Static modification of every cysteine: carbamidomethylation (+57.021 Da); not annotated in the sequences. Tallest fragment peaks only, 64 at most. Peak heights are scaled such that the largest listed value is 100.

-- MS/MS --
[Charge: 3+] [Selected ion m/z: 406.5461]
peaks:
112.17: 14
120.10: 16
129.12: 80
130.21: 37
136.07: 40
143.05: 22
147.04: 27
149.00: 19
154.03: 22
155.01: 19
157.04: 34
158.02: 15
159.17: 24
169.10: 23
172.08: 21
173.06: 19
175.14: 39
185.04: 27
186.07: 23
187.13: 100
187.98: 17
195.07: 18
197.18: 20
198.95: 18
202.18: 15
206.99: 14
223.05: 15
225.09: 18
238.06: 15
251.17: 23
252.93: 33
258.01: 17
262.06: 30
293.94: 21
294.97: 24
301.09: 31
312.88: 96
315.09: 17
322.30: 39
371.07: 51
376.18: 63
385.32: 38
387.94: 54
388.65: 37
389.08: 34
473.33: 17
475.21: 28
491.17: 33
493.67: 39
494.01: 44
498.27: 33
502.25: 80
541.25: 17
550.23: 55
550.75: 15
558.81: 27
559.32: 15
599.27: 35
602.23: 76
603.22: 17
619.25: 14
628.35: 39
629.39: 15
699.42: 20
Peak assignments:
157.04 → y1-H2O
175.14 → y1
187.13 → a2
262.06 → y2
376.18 → y3
491.17 → y4
502.25 → y8++
558.81 → y9++
599.27 → b5
619.25 → y5
Possible sequences:
1. TLRIDQDNSR - 0.99
Modified residues: none
Elemental formula: C48H84N18O19
Theoretical neutral mass: 1216.6160 Da
Mass error: +0.4 ppm
Explained intensity: 23%

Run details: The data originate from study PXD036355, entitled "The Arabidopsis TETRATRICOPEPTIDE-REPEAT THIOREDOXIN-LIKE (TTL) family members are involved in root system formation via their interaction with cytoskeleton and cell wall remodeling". The material is from Arabidopsis thaliana. The digest was prepared with trypsin. Acquired on Orbitrap Fusion. Fragment masses are of low resolution, good to about 0.5 m/z.